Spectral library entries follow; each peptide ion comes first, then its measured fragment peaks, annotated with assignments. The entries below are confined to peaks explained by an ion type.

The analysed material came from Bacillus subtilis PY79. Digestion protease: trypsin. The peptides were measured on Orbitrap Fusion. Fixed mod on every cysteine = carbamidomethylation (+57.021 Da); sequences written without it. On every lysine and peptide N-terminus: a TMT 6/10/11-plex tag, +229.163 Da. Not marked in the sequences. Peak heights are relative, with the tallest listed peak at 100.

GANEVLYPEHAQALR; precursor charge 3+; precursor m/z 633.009
> 102.0552 4 (imm. E),
> 110.0715 12 (imm. H),
> 136.0759 36 (imm. Y),
> 175.1193 12 (y1),
> 209.1034 4 (int. HA),
> 230.1706 17 (cleaved tag),
> 358.2297 5 (b2),
> 364.1626 4 (int. PEH),
> 435.1995 3 (int. PEHA),
> 472.2729 16 (b3),
> 487.3011 7 (y4),
> 558.3372 20 (y5),
> 563.2585 3 (int. PEHAQ),
> 573.3207 16 (a4),
> 584.2887 4 (b4-17),
> 601.3159 100 (b4),
> 672.3896 17 (a5),
> 678.3698 3 (y6-17),
> 695.3965 38 (y6),
> 700.3846 70 (b5),
> 785.4736 6 (a6),
> 806.4288 4 (y7-18),
> 813.4685 38 (b6),
> 824.4388 12 (y7),
> 904.4700 5 (y8-17),
> 921.4917 77 (y8),
> 948.5350 3 (a7),
> 976.5312 7 (b7),
> 1084.5548 13 (y9),
> 1197.6387 5 (y10)
Reliability: confident, 99%

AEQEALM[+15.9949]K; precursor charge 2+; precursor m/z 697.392
> 101.0717 4 (imm. Q),
> 230.1710 78 (cleaved tag),
> 273.2134 13 (a1),
> 301.2085 12 (b1),
> 376.2771 35 (y1),
> 402.2566 10 (a2),
> 430.2517 16 (b2),
> 459.3145 15 (y2-64),
> 558.3112 9 (b3),
> 572.3998 7 (y3-64),
> 643.4357 10 (y4-64),
> 659.3596 9 (a4),
> 665.3953 100 (p-64(2+)),
> 687.3538 29 (b4),
> 730.3978 5 (a5),
> 758.3907 32 (b5),
> 772.4799 7 (y5-64),
> 843.4808 9 (a6),
> 871.4731 24 (b6),
> 900.5364 8 (y6-64),
> 954.5128 8 (b7-64),
> 1029.5782 9 (y7-64)
Reliability: confident, 99%

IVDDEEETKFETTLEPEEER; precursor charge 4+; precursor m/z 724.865
> 102.0553 21 (imm. E),
> 120.0811 14 (imm. F),
> 175.1194 16 (y1),
> 227.1033 7 (int. EP),
> 230.1709 49 (cleaved tag),
> 277.1191 6 (int. FE),
> 304.1626 14 (y2),
> 315.2603 7 (a1),
> 343.2553 15 (b1),
> 433.2057 11 (y3),
> 442.3239 11 (b2),
> 557.3514 21 (b3),
> 562.2484 11 (y4),
> 642.2752 8 (y5-17),
> 659.3016 100 (y5),
> 672.3788 50 (b4),
> 770.3339 10 (y6-18),
> 773.4272 7 (a5),
> 788.3444 25 (y6),
> 801.4218 44 (b5),
> 901.4288 11 (y7),
> 930.4643 27 (b6),
> 1002.4773 10 (y8),
> 1059.5059 11 (b7),
> 1103.5231 15 (y9),
> 1489.8181 20 (a9),
> 1499.8041 14 (b9-18),
> 1517.8146 61 (b9),
> 1636.8873 12 (a10),
> 1664.8832 19 (b10),
> 1765.9314 12 (a11),
> 1793.9244 30 (b11),
> 1866.9788 9 (a12),
> 1876.9624 12 (b12-18),
> 1894.9762 7 (b12),
> 1978.0105 22 (b13-18),
> 1996.0157 7 (b13)
Reliability: confident, 99%

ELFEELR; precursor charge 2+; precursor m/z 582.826
> 102.0552 19 (imm. E),
> 112.0872 7 (imm. R-17),
> 120.0810 28 (imm. F),
> 158.0927 24 (y1-17),
> 175.1193 75 (y1),
> 230.1708 77 (cleaved tag),
> 271.1774 16 (y2-17),
> 288.2039 86 (y2),
> 331.2189 16 (a1),
> 359.2139 45 (b1),
> 406.1627 7 (int. FEE),
> 417.2469 19 (y3),
> 444.3036 11 (a2),
> 472.2986 52 (b2),
> 591.3725 10 (a3),
> 619.3676 56 (b3),
> 693.3594 16 (y5),
> 720.4160 24 (a4),
> 748.4106 100 (b4),
> 806.4440 37 (y6),
> 849.4586 34 (a5),
> 877.4537 94 (b5)
Reliability: confident, 99%

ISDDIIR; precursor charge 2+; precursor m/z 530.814
> 158.0925 7 (y1-17),
> 175.1191 45 (y1),
> 230.1705 52 (cleaved tag),
> 271.1771 11 (y2-17),
> 288.2038 5 (y2),
> 315.2600 13 (a1),
> 318.0939 4 (int. SDD),
> 343.2551 18 (b1),
> 401.2880 50 (y3),
> 430.2874 10 (b2),
> 516.3155 54 (y4),
> 545.3151 29 (b3),
> 631.3429 14 (y5),
> 660.3423 100 (b4),
> 718.3757 19 (y6),
> 745.4308 6 (a5),
> 773.4271 36 (b5),
> 858.5158 6 (a6),
> 886.5135 16 (b6)
Reliability: confident, 99%

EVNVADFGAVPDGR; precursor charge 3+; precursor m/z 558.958
> 102.0549 15 (imm. E),
> 120.0810 63 (imm. F),
> 175.1193 28 (y1),
> 230.1707 100 (cleaved tag),
> 232.1410 32 (y2),
> 359.2136 16 (b1),
> 427.1945 10 (y4-17),
> 444.2213 26 (y4),
> 458.2831 22 (b2),
> 572.3256 54 (b3),
> 614.3271 10 (y6),
> 671.3471 20 (y7),
> 671.3966 20 (b4),
> 818.4167 9 (y8),
> 857.4580 53 (b6),
> 933.4423 11 (y9)
Reliability: confident, 99%